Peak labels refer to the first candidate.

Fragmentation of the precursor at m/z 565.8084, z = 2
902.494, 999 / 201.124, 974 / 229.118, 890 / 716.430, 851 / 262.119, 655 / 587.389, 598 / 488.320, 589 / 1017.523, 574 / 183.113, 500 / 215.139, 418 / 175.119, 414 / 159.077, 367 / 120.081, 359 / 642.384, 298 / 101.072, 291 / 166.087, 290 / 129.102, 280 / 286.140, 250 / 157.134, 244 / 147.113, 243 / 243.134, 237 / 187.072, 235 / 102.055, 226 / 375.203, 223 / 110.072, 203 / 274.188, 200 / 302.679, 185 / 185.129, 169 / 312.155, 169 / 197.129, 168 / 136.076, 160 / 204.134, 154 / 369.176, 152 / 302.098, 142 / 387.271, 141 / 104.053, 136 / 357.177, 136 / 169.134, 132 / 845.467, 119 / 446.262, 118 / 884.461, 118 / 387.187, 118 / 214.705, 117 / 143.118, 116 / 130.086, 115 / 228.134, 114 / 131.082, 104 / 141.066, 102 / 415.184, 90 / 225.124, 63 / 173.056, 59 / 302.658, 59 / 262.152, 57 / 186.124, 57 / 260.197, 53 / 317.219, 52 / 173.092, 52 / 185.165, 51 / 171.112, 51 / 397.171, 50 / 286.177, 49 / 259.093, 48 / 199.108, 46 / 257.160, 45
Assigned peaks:
| m/z | ion |
|---|---|
| 102.055 | imm. E |
| 159.077 | internal-GE-CO |
| 173.056 | internal-DG |
| 175.119 | y1+ |
| 187.072 | internal-GE |
| 197.129 | internal-TI-H2O |
| 201.124 | a2+ |
| 215.139 | internal-TI |
| 229.118 | b2+ |
| 257.160 | y2-NH3+ |
| 259.093 | internal-EE |
| 274.188 | y2+ |
| 286.140 | b3+ |
| 302.098 | internal-DGE |
| 387.187 | a4+ |
| 387.271 | y3+ |
| 397.171 | b4-H2O+ |
| 415.184 | b4+ |
| 488.320 | y4+ |
| 587.389 | y5+ |
| 716.430 | y6+ |
| 845.467 | y7+ |
| 902.494 | y8+ |
| 1017.523 | y9+ |
Top hit: LDGEEVTIVR, confident
PTMs: none
Elemental formula: C48H83N13O18
Monoisotopic mass: 1129.5979 Da
Share of listed intensity explained: 56%
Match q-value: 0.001
Measured neutral mass: 1129.602 Da
Order not fixed by the main ion series: none

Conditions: Methodological study of metaproteomics on mouse faeces, assessing sample preparation (with or without low speed centrifugation to remove debris) and data analysis strategies such as metagenome-derived versus single-organism databases and one- versus two-step searches. Metaproteome results are compared with metagenome taxonomy and function. The protease here was trypsin. How were the spectra acquired? On Q Exactive HF, using HCD.